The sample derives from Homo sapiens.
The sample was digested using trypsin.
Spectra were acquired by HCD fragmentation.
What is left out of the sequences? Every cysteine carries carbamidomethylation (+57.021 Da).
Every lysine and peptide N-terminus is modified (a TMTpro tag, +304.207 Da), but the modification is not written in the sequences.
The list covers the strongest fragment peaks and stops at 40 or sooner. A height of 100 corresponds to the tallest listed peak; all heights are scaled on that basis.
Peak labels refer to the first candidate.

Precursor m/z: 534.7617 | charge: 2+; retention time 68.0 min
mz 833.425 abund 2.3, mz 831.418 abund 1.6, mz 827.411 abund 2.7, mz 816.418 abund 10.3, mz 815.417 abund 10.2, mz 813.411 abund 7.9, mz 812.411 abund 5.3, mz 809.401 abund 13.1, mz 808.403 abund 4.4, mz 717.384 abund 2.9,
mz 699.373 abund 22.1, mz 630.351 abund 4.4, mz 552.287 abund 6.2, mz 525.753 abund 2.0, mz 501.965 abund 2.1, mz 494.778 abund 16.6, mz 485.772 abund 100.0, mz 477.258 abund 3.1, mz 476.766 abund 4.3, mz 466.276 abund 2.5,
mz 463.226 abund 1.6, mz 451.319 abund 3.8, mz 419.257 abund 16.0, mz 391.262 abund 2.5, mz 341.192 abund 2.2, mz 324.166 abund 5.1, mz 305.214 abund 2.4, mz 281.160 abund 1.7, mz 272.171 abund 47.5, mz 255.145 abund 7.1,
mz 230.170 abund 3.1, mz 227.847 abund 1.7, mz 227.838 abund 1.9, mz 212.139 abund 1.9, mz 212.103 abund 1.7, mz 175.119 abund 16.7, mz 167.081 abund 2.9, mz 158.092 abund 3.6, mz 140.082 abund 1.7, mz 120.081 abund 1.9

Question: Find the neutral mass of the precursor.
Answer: (m/z − 1.00728) × 2 = 1067.509 Da.

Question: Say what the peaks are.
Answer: 158.092 = y1-17; 175.119 = y1; 212.103 = int. PGG; 255.145 = y2-17; 272.171 = y2; 305.214 = tag ion; 341.192 = y3-98; 391.262 = a1; 419.257 = b1; 485.772 = p-98(2+); 525.753 = p-18(2+); 552.287 = y6-98; 630.351 = b4; 699.373 = b5-98

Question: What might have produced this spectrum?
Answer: NPGGS[Phospho]PR
Probability: 98%

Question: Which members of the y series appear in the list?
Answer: y1 and y2.

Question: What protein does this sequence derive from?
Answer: Glutamate receptor ionotropic, delta-1 (GRID1, Q9ULK0), residues 119 to 125.

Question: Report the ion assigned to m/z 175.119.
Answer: m/z 175.119 is assigned as y1, that is, the last residue (R), charge 1+.

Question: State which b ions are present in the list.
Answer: b1 and b4.